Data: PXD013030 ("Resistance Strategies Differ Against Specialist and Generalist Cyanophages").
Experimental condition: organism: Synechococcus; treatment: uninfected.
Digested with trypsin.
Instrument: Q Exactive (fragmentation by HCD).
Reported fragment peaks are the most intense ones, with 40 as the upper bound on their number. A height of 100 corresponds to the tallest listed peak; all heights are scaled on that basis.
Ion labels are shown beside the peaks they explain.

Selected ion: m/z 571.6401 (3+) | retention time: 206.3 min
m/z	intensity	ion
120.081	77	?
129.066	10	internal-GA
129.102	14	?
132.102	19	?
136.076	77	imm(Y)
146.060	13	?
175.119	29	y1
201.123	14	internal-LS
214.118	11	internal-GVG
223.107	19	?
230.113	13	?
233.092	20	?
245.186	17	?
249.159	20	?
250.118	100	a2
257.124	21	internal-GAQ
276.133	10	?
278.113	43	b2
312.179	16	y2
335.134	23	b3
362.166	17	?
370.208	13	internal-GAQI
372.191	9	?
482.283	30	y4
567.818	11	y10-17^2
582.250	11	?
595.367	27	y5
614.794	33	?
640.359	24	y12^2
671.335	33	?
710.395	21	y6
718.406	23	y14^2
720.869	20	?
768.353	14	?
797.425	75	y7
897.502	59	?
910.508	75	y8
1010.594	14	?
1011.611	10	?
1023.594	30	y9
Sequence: NYGVGAQILSDLGIHR - 0.99
Mods: none; Formula: C75H121N23O23; Theoretical neutral mass: 1711.9006 Da; Matched intensity: 60%; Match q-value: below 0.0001